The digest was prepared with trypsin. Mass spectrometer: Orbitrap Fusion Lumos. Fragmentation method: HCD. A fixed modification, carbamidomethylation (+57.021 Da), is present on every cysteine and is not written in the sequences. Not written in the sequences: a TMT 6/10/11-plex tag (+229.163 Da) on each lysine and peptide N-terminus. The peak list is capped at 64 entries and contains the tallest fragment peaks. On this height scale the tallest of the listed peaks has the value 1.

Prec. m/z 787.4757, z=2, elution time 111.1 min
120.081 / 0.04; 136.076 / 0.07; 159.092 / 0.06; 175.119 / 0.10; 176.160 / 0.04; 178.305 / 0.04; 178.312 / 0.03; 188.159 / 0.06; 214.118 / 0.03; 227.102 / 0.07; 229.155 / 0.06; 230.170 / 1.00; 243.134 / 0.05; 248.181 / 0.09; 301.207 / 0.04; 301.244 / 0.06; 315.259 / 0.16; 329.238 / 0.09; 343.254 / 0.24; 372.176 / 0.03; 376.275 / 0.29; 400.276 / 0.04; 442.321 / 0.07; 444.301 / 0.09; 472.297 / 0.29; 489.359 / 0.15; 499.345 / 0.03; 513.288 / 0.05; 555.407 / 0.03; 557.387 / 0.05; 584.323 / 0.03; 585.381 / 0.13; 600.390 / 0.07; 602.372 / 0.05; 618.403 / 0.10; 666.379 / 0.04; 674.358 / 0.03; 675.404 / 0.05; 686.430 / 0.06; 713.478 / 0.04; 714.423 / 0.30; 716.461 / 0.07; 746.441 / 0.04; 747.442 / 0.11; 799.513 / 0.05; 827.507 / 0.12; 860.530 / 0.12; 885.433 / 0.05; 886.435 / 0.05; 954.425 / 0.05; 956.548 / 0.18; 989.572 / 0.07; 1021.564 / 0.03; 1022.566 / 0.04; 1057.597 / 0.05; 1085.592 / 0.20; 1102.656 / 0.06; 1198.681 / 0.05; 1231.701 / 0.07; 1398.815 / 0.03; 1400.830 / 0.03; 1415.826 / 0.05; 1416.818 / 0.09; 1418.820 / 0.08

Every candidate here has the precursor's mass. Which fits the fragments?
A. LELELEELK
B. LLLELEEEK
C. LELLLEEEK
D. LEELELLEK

(A)
Totals of matched b and y ions: 16 for A, 4 for B, 8 for C and 10 for D.

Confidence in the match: almost certain, 99%
Annotation: 230.170 whole tag; 243.134 internal EL; 315.259 a1; 343.254 b1; 372.176 internal ELE; 376.275 y1; 444.301 a2; 472.297 b2; 489.359 y2; 557.387 a3; 585.381 b3; 600.390 y3-H2O; 618.403 y3; 686.430 a4; 714.423 b4; 747.442 y4; 799.513 a5; 827.507 b5; 860.530 y5; 956.548 b6; 989.572 y6; 1057.597 a7; 1085.592 b7; 1102.656 y7; 1198.681 b8; 1231.701 y8